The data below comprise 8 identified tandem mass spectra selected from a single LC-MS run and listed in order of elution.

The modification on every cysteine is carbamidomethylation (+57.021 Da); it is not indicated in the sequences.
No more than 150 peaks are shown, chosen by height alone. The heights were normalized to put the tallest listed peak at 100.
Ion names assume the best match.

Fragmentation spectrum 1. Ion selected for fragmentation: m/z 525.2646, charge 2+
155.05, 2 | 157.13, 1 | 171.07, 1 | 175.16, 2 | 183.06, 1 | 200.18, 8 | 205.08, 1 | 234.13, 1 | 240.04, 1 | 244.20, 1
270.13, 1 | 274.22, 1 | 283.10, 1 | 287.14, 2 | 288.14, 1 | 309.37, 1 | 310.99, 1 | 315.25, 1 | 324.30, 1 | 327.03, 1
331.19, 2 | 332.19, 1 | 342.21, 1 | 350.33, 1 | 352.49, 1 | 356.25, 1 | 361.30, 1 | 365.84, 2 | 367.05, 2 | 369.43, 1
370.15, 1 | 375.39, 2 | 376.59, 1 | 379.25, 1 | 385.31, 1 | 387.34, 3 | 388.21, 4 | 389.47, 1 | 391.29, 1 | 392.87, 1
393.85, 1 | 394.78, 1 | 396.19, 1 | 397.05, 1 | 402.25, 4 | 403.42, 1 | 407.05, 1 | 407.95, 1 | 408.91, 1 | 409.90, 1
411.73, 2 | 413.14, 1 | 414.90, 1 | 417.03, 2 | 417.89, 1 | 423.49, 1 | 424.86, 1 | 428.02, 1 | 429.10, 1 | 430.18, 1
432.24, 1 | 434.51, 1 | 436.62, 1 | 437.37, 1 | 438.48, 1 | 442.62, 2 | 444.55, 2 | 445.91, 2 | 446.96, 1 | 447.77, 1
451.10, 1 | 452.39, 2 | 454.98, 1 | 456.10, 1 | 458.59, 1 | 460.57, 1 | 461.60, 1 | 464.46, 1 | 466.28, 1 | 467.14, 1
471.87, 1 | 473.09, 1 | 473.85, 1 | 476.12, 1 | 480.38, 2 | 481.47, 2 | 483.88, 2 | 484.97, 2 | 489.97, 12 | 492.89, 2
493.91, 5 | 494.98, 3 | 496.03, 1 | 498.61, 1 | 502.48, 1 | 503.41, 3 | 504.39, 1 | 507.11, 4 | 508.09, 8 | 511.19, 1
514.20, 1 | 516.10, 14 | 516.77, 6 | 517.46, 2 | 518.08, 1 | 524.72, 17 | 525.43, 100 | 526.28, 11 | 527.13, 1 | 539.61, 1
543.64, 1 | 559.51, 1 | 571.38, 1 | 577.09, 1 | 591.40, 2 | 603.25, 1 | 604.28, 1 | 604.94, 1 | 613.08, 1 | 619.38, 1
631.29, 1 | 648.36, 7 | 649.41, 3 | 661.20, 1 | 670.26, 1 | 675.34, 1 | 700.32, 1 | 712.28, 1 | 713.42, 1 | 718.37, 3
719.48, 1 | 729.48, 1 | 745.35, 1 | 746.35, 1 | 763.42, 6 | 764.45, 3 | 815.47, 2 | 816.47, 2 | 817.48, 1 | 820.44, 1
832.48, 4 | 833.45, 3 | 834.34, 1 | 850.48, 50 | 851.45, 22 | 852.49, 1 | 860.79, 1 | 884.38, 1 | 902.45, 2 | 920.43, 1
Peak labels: 175.16 y1 +R; 375.39 y3 +TV; 591.40 y5 +SE; 648.36 y6 +G; 763.42 y7 +D; 850.48 y8 +S; 489.97 y9 2+ +K; 200.18 b2 +AK; 402.25 b4 +SD; 832.48 y8-H2O; 516.10 p-H2O 2+; 403.42 b4 M+1; 649.41 y6 M+1; 764.45 y7 M+1; 851.45 y8 M+1
Best hit: AKSDGSETVR
Probability correct: 0.99
Explained intensity: 32%
Bond coverage: 7 of 9

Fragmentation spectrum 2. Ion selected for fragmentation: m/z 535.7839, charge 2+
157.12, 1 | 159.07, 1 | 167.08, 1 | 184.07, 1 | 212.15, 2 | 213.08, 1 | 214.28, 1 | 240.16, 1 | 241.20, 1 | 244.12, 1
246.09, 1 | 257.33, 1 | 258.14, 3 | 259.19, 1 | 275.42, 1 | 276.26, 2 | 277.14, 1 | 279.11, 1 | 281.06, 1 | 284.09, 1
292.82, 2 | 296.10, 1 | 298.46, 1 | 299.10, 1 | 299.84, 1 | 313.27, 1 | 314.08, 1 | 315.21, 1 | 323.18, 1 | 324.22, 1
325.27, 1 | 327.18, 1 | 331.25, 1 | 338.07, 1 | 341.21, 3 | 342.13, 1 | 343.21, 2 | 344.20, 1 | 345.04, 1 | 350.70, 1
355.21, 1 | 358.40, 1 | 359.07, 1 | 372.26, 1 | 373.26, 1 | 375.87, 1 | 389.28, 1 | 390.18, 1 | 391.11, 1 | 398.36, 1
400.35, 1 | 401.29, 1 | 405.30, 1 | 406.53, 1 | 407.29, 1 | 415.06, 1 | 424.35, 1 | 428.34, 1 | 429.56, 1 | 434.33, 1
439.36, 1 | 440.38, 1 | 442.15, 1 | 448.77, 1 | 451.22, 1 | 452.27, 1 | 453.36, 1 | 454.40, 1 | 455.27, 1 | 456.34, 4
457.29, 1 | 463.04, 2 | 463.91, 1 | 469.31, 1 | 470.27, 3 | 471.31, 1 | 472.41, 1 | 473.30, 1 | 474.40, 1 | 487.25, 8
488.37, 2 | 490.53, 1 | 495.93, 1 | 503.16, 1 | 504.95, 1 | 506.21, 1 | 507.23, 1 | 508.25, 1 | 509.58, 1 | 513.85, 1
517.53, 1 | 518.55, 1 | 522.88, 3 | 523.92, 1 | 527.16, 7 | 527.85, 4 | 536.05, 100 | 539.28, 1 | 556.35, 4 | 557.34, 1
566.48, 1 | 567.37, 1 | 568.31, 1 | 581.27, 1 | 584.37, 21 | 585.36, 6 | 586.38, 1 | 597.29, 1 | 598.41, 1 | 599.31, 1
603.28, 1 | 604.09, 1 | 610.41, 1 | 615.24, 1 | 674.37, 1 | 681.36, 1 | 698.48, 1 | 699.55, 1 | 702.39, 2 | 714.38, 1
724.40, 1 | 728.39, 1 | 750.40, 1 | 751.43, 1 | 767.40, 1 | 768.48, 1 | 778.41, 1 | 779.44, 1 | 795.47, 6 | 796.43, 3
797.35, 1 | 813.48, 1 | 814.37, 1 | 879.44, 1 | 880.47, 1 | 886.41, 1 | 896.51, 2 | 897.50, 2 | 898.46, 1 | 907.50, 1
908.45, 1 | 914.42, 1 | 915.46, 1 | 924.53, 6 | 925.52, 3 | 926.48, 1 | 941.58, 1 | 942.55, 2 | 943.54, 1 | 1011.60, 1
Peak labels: 276.26 y2 +EK; 390.18 y3 +N; 487.25 y4 +P; 914.42 y8; 343.21 b3 +RGE; 456.34 b4 +I; 584.37 b5 +Q; 292.82 b5 2+; 681.36 b6 +P; 341.21 b6 2+; 795.47 b7 +N; 924.53 b8 +E; 463.04 b8 2+; 258.14 y2-H2O; 373.26 y3-NH3; 469.31 y4-H2O; 470.27 y4-NH3; 598.41 y5-NH3; 567.37 b5-NH3; 778.41 b7-NH3; 907.50 b8-NH3; 428.34 a4; 556.35 a5; 527.16 p-H2O 2+; 391.11 y3 M+1; 457.29 b4 M+1; 471.31 y4-NH3 M+1; 488.37 y4 M+1; 568.31 b5-NH3 M+1; 585.36 b5 M+1; 599.31 y5-NH3 M+1; 779.44 b7-NH3 M+1; 796.43 b7 M+1; 908.45 b8-NH3 M+1; 915.46 y8 M+1; 925.52 b8 M+1
Best hit: RGEIQPNEK
Probability correct: 0.99
Explained intensity: 38%
Bond coverage: 7 of 8

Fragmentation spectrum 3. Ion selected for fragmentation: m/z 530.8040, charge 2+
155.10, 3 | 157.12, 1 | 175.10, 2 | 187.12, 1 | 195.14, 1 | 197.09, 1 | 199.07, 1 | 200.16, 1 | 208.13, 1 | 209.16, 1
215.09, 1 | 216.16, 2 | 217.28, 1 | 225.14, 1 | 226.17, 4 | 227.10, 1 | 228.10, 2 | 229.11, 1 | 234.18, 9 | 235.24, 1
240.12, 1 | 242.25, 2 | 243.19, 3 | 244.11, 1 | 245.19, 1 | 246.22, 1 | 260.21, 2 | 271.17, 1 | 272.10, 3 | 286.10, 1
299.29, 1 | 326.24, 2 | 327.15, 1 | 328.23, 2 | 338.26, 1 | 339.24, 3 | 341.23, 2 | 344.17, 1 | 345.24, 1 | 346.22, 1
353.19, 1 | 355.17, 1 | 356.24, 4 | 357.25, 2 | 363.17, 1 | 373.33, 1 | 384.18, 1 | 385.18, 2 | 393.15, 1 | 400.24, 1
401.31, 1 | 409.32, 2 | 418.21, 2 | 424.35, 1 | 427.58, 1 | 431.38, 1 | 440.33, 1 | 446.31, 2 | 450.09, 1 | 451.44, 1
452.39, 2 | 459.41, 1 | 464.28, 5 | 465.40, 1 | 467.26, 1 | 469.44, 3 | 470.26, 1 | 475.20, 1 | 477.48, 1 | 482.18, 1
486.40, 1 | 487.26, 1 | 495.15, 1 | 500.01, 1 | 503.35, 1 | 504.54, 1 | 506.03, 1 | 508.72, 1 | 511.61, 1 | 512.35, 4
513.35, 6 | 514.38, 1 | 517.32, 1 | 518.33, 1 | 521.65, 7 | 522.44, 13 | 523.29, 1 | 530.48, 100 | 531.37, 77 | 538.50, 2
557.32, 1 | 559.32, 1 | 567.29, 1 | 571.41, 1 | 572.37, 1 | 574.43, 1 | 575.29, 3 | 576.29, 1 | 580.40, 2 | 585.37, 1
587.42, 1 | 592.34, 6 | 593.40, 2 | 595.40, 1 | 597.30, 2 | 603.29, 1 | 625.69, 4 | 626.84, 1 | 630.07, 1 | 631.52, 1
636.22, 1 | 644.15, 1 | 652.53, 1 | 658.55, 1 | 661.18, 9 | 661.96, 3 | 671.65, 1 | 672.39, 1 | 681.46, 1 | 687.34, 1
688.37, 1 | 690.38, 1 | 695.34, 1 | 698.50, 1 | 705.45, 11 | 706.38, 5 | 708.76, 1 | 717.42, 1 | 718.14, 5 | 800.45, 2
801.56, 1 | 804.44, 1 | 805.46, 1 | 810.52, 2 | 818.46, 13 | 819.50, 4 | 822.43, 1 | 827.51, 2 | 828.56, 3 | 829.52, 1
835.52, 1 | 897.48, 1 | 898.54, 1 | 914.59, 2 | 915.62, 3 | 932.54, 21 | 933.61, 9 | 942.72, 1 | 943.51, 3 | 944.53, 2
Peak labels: 234.18 y2 +SK; 363.17 y3 +E; 464.28 y4 +T; 592.34 y5 +Q; 705.45 y6 +L; 818.46 y7 +I; 932.54 y8 +N; 243.19 b2 +KN; 356.24 b3 +I; 469.44 b4 +L; 597.30 b5 +Q; 698.50 b6 +T; 827.51 b7 +E; 914.59 b8 +S; 216.16 y2-H2O; 446.31 y4-H2O; 575.29 y5-NH3; 800.45 y7-H2O; 225.14 b2-H2O; 226.17 b2-NH3; 338.26 b3-H2O; 339.24 b3-NH3; 580.40 b5-NH3; 681.46 b6-NH3; 810.52 b7-NH3; 897.48 b8-NH3; 328.23 a3; 521.65 p-H2O 2+; 465.40 y4 M+1; 470.26 b4 M+1; 576.29 y5-NH3 M+1; 593.40 y5 M+1; 706.38 y6 M+1; 819.50 y7 M+1; 933.61 y8 M+1
Best hit: KNILQTESK
Probability correct: 0.99
Explained intensity: 28%
Bond coverage: 8 of 8

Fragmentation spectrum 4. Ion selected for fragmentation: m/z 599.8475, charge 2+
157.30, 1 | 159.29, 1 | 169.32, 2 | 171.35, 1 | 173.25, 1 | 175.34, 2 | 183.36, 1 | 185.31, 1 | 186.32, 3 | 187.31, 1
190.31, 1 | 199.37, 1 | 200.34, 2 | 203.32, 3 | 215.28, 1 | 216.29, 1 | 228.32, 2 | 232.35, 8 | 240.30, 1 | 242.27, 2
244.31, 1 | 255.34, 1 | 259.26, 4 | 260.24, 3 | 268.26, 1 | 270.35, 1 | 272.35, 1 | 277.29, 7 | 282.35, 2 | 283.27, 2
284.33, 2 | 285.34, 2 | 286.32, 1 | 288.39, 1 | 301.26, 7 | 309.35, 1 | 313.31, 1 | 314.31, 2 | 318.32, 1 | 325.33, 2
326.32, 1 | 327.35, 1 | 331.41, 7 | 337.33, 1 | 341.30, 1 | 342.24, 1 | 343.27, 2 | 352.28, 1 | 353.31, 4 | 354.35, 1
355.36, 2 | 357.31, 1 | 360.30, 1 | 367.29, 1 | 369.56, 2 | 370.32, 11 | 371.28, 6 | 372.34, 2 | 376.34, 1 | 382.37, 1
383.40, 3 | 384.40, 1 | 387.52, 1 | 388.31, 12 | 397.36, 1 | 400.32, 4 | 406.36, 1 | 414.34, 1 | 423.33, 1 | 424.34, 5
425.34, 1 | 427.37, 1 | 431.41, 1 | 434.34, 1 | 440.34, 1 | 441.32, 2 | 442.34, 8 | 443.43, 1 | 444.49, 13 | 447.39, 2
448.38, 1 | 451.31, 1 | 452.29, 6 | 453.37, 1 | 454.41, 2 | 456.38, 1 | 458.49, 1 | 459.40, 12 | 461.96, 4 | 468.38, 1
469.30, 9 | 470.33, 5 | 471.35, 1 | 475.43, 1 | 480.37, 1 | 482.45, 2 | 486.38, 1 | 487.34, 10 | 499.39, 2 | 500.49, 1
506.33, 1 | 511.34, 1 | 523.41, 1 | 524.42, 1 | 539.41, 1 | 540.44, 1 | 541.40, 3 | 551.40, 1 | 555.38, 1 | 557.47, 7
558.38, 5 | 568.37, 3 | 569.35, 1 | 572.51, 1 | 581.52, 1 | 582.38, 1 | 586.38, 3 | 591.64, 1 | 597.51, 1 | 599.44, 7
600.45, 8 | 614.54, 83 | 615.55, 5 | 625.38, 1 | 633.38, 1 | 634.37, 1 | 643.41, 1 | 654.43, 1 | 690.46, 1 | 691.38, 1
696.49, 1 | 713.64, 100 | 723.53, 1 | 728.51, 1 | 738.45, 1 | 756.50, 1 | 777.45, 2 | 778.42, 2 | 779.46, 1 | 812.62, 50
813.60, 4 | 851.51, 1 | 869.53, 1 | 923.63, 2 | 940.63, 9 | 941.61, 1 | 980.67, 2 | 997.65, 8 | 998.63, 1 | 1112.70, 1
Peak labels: 175.34 y1 +R; 232.35 y2 +G; 331.41 y3 +V; 444.49 y4 +L; 557.47 y5 +L; 614.54 y6 +G; 713.64 y7 +V; 812.62 y8 +V; 940.63 y9 +Q; 997.65 y10 +G; 259.26 b3 +SNG; 314.31 y3-NH3; 923.63 y9-NH3; 370.32 b4-NH3; 469.30 b5-NH3; 568.37 b6-NH3; 569.35 b6-NH3 M+1; 615.55 y6 M+1; 813.60 y8 M+1; 941.61 y9 M+1; 998.63 y10 M+1
Best hit: SNGQVVGLLVGR
Probability correct: 0.99
Explained intensity: 57%
Bond coverage: 10 of 11

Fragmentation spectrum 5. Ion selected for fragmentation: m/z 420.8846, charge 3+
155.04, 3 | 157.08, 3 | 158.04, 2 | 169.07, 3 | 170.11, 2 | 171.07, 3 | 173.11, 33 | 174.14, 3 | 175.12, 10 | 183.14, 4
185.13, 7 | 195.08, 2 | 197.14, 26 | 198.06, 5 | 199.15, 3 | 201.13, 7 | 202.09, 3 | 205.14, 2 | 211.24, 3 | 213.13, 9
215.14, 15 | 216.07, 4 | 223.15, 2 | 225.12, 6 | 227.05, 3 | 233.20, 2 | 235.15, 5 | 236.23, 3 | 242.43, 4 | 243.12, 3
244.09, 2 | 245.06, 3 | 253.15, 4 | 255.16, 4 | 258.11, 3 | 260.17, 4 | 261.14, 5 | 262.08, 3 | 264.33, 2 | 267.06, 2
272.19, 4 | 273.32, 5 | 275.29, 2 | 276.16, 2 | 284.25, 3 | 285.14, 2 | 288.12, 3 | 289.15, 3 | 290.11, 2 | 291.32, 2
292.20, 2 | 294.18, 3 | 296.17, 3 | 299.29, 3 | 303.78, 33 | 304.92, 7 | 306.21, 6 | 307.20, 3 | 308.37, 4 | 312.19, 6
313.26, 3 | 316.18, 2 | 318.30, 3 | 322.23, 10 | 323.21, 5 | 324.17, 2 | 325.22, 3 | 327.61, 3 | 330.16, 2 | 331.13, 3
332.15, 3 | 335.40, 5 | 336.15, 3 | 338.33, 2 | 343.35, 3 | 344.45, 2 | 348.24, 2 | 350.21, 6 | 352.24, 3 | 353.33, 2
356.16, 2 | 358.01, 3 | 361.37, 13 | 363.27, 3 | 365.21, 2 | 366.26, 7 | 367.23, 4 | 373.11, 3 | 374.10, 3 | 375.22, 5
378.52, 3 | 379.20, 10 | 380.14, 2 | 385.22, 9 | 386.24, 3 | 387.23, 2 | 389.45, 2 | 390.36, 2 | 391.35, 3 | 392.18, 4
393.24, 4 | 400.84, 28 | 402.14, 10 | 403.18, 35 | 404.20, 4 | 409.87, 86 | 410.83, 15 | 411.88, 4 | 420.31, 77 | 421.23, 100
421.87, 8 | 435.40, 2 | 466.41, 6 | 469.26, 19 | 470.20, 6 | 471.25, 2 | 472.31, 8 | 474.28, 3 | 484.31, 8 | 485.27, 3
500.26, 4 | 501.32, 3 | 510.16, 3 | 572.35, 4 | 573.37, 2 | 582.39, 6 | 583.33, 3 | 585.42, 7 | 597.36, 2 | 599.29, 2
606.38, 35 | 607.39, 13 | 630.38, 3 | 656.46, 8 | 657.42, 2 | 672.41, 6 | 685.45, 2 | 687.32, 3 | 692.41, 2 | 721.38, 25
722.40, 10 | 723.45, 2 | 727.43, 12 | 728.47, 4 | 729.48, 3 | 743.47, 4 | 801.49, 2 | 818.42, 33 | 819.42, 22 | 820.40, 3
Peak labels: 175.12 y1 +R; 322.23 y2 +F; 469.26 y3 +F; 606.38 y4 +H; 303.78 y4 2+; 721.38 y5 +D; 361.37 y5 2+; 818.42 y6 +P; 409.87 y6 2+; 243.12 b2 +EL; 330.16 b3 +S; 400.84 y6-H2O 2+; 215.14 a2; 470.20 y3 M+1; 607.39 y4 M+1; 722.40 y5 M+1; 819.42 y6 M+1
Best hit: ELSLPDHFFR
Probability correct: 0.99
Explained intensity: 32%
Bond coverage: 8 of 9

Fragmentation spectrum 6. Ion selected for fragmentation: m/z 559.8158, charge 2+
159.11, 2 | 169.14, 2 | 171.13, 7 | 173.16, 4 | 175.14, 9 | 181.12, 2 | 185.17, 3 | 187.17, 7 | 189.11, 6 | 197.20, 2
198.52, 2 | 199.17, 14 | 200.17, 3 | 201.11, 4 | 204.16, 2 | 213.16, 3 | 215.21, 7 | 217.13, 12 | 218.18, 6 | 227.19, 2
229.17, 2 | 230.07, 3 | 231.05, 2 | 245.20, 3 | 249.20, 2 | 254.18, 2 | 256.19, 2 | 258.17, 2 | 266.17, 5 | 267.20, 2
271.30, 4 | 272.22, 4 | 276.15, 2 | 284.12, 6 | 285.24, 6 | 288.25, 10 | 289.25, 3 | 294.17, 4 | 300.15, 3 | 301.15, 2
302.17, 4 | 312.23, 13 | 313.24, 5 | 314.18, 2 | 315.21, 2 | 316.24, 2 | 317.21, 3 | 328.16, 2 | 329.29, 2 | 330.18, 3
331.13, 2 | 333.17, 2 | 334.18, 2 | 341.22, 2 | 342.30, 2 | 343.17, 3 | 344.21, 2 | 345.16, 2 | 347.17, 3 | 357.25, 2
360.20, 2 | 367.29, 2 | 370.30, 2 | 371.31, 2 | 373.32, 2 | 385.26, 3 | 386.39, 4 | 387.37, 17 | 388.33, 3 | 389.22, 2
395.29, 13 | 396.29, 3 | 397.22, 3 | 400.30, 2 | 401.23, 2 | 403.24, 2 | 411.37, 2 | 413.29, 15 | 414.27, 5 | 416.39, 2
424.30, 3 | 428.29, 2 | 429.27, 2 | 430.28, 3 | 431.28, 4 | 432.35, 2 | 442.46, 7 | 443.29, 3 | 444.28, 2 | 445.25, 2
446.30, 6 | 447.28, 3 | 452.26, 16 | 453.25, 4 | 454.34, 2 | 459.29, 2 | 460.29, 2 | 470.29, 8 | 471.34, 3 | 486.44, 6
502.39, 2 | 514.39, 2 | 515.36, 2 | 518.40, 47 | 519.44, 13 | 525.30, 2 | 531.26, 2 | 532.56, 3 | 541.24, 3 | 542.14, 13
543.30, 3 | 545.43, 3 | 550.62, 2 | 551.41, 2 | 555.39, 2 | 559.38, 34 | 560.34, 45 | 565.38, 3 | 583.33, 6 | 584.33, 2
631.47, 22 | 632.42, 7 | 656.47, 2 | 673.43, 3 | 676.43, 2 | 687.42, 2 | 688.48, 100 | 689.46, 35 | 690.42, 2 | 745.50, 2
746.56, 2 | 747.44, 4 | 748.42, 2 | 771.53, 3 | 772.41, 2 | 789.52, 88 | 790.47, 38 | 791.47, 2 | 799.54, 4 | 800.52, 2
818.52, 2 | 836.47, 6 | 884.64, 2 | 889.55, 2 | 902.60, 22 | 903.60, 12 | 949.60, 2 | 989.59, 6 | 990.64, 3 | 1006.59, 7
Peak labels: 175.14 y1 +R; 288.25 y2 +I; 387.37 y3 +V; 518.40 y4 +M; 631.47 y5 +L; 688.48 y6 +G; 789.52 y7 +T; 395.29 y7 2+; 902.60 y8 +L; 452.26 y8 2+; 989.59 y9 +S; 217.13 b2 +ES; 330.18 b3 +L; 431.28 b4 +T; 771.53 y7-H2O; 199.17 b2-H2O; 312.23 b3-H2O; 413.29 b4-H2O; 470.29 b5-H2O; 583.33 b6-H2O; 189.11 a2; 403.24 a4; 388.33 y3 M+1; 414.27 b4-H2O M+1; 471.34 b5-H2O M+1; 519.44 y4 M+1; 584.33 b6-H2O M+1; 632.42 y5 M+1; 689.46 y6 M+1; 790.47 y7 M+1; 903.60 y8 M+1; 990.64 y9 M+1
Best hit: ESLTGLMVIR
Probability correct: 0.99
Explained intensity: 57%
Bond coverage: 9 of 9

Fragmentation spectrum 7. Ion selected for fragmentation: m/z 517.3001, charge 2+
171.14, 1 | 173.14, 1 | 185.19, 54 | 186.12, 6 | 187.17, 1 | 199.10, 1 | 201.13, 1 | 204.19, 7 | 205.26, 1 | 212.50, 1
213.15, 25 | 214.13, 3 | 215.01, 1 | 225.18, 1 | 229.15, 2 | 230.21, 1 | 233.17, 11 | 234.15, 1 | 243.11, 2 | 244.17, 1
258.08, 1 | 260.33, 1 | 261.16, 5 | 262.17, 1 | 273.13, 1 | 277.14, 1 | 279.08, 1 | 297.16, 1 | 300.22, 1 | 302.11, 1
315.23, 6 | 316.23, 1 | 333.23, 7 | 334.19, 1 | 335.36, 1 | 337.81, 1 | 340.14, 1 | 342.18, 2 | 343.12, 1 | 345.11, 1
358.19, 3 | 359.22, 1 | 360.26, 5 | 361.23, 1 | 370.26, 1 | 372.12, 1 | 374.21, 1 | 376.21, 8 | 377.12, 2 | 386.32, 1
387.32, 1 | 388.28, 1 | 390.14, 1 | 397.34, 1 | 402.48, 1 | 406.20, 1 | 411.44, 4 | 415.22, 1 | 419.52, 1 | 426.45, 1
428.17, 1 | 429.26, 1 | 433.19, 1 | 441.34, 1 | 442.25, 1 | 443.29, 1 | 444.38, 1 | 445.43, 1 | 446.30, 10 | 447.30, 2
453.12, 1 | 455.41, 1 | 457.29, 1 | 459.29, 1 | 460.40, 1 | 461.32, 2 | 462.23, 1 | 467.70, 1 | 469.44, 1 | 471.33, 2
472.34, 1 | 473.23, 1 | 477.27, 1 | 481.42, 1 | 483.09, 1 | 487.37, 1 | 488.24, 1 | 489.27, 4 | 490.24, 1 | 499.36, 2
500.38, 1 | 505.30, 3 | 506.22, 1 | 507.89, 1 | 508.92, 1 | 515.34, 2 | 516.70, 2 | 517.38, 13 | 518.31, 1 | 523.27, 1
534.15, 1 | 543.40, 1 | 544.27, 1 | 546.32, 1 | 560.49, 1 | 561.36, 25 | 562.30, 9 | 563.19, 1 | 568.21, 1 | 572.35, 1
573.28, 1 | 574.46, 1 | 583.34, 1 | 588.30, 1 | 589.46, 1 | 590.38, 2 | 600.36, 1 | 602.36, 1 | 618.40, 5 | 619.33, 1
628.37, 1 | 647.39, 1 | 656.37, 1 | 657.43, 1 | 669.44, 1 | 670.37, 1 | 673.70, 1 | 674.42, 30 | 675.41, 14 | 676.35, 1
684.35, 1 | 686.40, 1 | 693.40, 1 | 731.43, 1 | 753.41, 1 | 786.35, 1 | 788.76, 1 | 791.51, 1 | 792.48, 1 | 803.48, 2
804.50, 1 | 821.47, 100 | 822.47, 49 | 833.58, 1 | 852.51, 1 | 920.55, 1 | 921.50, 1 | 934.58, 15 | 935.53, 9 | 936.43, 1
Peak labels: 204.19 y2 +GK; 333.23 y3 +E; 446.30 y4 +L; 561.36 y5 +D; 674.42 y6 +I; 821.47 y7 +F; 411.44 y7 2+; 934.58 y8 +L; 213.15 b2 +VL; 360.26 b3 +F; 315.23 y3-H2O; 185.19 a2; 361.23 b3 M+1; 447.30 y4 M+1; 562.30 y5 M+1; 675.41 y6 M+1; 822.47 y7 M+1; 935.53 y8 M+1
Best hit: VLFIDLEGK
Probability correct: 0.99
Explained intensity: 72%
Bond coverage: 7 of 8

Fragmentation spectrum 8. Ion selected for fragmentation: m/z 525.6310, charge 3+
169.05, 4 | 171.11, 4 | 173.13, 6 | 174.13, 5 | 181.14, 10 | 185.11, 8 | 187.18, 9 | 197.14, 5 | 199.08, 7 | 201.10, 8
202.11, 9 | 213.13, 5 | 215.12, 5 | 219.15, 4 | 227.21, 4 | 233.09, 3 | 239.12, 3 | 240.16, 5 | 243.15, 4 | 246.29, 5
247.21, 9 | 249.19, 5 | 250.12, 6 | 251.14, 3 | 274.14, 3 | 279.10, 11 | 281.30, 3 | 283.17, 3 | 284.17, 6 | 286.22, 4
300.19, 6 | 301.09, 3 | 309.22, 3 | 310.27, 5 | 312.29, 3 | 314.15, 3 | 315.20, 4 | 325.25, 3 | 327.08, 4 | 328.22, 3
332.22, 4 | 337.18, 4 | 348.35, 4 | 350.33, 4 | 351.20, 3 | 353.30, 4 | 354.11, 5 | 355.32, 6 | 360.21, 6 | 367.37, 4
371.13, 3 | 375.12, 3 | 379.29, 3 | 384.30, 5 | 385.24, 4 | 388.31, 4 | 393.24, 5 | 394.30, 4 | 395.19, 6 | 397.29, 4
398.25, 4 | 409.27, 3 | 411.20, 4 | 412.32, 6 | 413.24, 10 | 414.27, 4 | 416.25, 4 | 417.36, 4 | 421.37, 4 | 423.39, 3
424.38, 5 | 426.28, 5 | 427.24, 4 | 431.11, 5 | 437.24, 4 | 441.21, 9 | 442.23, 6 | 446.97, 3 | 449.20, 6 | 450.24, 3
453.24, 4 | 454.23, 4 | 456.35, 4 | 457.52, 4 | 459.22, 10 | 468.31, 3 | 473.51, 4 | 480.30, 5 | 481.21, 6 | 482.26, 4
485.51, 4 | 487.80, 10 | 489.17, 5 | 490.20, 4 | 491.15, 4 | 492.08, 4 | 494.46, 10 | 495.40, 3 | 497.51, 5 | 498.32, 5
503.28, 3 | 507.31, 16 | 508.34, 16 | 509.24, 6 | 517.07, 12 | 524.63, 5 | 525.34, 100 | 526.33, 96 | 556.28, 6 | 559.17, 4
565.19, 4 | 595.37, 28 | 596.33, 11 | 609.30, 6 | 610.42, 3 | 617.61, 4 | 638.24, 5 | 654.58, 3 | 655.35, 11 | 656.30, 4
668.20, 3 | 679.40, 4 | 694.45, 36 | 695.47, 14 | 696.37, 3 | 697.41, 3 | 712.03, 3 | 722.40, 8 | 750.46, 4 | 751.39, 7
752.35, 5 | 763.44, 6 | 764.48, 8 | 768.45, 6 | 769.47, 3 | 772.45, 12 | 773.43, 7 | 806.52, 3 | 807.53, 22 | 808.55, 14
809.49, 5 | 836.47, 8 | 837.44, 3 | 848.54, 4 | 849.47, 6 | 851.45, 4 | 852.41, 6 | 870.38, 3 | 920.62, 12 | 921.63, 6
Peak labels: 246.29 y2 +VK; 393.24 y3 +F; 595.37 y5 +TT; 694.45 y6 +V; 807.53 y7 +I; 920.62 y8 +L; 202.11 b2 +NS; 459.22 b5 +ADA; 556.28 b6 +P; 655.35 b7 +V; 768.45 b8 +L; 441.21 b5-H2O or b9 2+; 596.33 y5 M+1; 656.30 b7 M+1; 695.47 y6 M+1; 769.47 b8 M+1; 808.55 y7 M+1; 921.63 y8 M+1
Best hit: NSADAPVLIVTTFVK
Probability correct: 0.99
Explained intensity: 20%
Bond coverage: 9 of 14

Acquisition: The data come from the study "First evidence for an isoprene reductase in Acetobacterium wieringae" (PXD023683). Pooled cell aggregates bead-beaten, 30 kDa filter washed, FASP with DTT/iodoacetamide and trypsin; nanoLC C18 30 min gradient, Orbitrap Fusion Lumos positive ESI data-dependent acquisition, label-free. Conditions of this sample: organism: enrichment culture (Acetobacterium wieringae and Comamonas sp.); material: cells; medium: H2/bicarbonate minimal medium; treatment: isoprene; time: 10 days. The digest was prepared with trypsin. The peptide ions were fragmented by HCD; the mass spectrometer was Orbitrap Fusion Lumos. MS2 resolution: low (0.5 m/z tolerance).